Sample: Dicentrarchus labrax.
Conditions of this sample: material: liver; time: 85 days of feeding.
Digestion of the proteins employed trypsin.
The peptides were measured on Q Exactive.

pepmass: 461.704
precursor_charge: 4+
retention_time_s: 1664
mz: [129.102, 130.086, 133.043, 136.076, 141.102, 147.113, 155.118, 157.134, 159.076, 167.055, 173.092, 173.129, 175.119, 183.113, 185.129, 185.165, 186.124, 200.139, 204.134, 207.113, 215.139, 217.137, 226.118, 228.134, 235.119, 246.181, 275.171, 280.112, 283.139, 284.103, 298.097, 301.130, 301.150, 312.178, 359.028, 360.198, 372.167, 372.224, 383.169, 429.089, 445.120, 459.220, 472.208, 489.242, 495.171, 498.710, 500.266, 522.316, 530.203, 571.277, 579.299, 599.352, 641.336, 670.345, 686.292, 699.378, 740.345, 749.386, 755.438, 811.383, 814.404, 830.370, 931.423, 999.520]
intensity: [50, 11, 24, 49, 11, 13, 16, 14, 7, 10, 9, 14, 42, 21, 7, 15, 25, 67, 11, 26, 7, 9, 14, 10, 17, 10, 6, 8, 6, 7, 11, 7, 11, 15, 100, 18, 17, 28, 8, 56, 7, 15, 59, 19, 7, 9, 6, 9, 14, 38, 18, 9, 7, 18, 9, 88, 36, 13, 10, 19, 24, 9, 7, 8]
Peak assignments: y(1) +R = 175.12, y(2) +H = 312.18, y(3) +C(+57.02) = 472.21, y(4) +V = 571.28, y(5) +V = 670.35, y(6) +C(+57.02) = 830.37, y(7) +T = 931.42, b(3) +AYH = 372.17, b(8)-18^2+ = 498.71, a(2) = 207.11, immonium C(cam) = 133.04, immonium Y = 136.08
Peptide: AYHPHC(+57.02)FTC(+57.02)VVC(+57.02)HR, 0.99
Formula: C79H114N26O20S3
Matched intensity: 25%
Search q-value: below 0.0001
Protein match: LIM domain containing preferred translocation partner in lipoma (lpp, A0A8C4HKB3)
Residues: 450-463